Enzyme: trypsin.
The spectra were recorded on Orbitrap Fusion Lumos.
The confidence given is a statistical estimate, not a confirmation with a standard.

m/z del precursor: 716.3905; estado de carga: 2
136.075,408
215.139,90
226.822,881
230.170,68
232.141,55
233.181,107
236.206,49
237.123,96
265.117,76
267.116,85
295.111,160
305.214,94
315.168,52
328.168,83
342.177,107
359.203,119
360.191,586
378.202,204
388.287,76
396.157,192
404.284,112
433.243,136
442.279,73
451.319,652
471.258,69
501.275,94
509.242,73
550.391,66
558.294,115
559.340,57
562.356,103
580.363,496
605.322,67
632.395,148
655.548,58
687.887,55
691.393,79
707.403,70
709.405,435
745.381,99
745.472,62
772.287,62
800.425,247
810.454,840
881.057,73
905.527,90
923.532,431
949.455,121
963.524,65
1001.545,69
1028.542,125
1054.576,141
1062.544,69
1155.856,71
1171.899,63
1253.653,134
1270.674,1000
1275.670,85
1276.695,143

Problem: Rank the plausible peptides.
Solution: LTYMLTEEK[TMTpro]
Certainty: 0.95
Also possible: LTYMITEEK[TMTpro], 0.05

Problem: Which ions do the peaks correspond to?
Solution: immonium Y at 136.075, b2+ at 215.139, int TY-CO at 237.123, int TY at 265.117, int YM-CO at 267.116, int YM at 295.111, cleaved tag at 305.214, b3-H2O+ at 360.191, b3+ at 378.202, int TYM at 396.157, y1+ at 451.319, b4+ at 509.242, y2-H2O+ at 562.356, y2+ at 580.363, y3-H2O+ at 691.393, y3+ at 709.405, y4+ at 810.454, y5-H2O+ at 905.527, y5+ at 923.532, y6+ at 1054.576

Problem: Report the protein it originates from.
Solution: Trigger factor (tig, Q6MH01), residues 405 to 413.

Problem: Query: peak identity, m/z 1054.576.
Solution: You are looking at y6+ at m/z 1054.576, which corresponds to the last 6 residues (MLTEEK), charge 1+.

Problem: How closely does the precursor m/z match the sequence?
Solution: The calculated m/z is 716.3899, so the error is +0.9 ppm.